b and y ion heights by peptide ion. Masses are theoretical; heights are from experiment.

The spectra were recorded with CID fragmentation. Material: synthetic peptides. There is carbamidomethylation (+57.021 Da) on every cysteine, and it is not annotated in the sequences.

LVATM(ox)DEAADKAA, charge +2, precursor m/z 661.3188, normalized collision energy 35
-----
213.160 [80] "b2"
284.197 [90] "b3"
289.187 [130] "y3"
385.245 [30] "b4"
404.214 [120] "y4"
475.251 [120] "y5"
519.724 [40] "y10^2"
532.280 [140] "b5"
546.288 [210] "y6"
555.243 [360] "y11^2"
581.276 [380] "b11^2"
604.777 [260] "y12^2"
616.795 [999] "b12^2"
647.307 [50] "b6"
675.331 [80] "y7"
776.349 [100] "b7"
790.358 [90] "y8"
847.387 [90] "b8"
918.424 [230] "b9"
937.393 [120] "y9"
1033.451 [390] "b10"
1038.441 [180] "y10"
1109.478 [509] "y11"
1161.546 [70] "b11"
-----

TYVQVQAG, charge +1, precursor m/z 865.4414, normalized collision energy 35
-----
364.187 [20] "b3"
374.203 [20] "y4"
492.245 [80] "b4"
502.262 [50] "y5"
591.314 [470] "b5"
601.330 [90] "y6"
719.372 [450] "b6"
790.409 [999] "b7"
-----

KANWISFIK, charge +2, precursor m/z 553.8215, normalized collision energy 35
-----
200.139 [30] "b2"
260.197 [90] "y2"
314.182 [20] "b3"
407.265 [100] "y3"
494.297 [320] "y4"
500.262 [50] "b4"
607.381 [230] "y5"
613.346 [100] "b5"
700.378 [80] "b6"
793.461 [240] "y6"
847.446 [360] "b7"
907.504 [579] "y7"
960.530 [639] "b8"
978.541 [999] "y8"
-----

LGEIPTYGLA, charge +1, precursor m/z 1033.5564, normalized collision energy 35
-----
413.239 [10] "b4"
423.224 [30] "y4"
611.340 [30] "b6"
621.324 [999] "y6"
734.408 [80] "y7"
774.403 [290] "b7"
831.425 [260] "b8"
944.509 [539] "b9"
-----

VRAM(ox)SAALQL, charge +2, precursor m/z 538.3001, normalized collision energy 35
-----
256.177 [20] "b2"
260.160 [90] "y2"
352.181 [30] "b7^2"
373.245 [60] "y3"
408.723 [320] "b8^2"
444.282 [50] "y4"
472.753 [999] "b9^2"
474.249 [90] "b4"
488.766 [30] "y9^2"
515.319 [50] "y5"
561.281 [30] "b5"
602.351 [20] "y6"
632.318 [90] "b6"
703.356 [260] "b7"
816.440 [330] "b8"
820.423 [30] "y8"
944.498 [40] "b9"
-----

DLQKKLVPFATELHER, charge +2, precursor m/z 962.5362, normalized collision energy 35
-----
357.177 [20] "b3"
485.272 [10] "b4"
554.305 [30] "y4"
613.367 [60] "b5"
720.404 [30] "y12^2"
726.451 [100] "b6"
784.395 [80] "y6"
825.519 [390] "b7"
848.481 [20] "y14^2"
855.432 [20] "y7"
905.023 [180] "y15^2"
922.572 [20] "b8"
1002.500 [20] "y8"
1099.553 [999] "y9"
1140.678 [10] "b10"
1198.621 [290] "y10"
1311.706 [310] "y11"
1370.768 [20] "b12"
1439.801 [140] "y12"
1567.896 [10] "y13"
1749.953 [20] "b15"
-----

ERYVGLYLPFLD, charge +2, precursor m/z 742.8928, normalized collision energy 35
-----
247.129 [30] "y2"
394.197 [10] "y3"
491.250 [689] "y4"
546.298 [40] "b9^2"
548.283 [50] "b4"
604.334 [230] "y5"
605.304 [110] "b5"
619.832 [330] "b10^2"
676.374 [579] "b11^2"
678.372 [20] "y11^2"
718.388 [130] "b6"
767.397 [80] "y6"
880.482 [20] "y7"
881.452 [220] "b7"
937.503 [40] "y8"
994.536 [999] "b8"
1036.571 [10] "y9"
1238.657 [120] "b10"
-----

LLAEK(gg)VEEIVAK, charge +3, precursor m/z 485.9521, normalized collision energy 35
-----
218.150 [40] "y2"
227.175 [160] "b2"
298.213 [20] "b3"
317.218 [30] "y3"
335.200 [20] "b5^2"
344.697 [20] "y6^2"
384.734 [50] "b6^2"
394.232 [30] "y7^2"
427.255 [50] "b4"
430.302 [40] "y4"
449.256 [50] "b7^2"
513.777 [20] "b8^2"
515.301 [70] "y8^2"
559.345 [100] "y5"
570.319 [50] "b9^2"
579.822 [50] "y9^2"
615.340 [999] "y10^2"
619.853 [20] "b10^2"
655.372 [20] "b11^2"
669.393 [20] "b5"
671.882 [170] "y11^2"
688.388 [170] "y6"
768.461 [20] "b6"
787.456 [30] "y7"
-----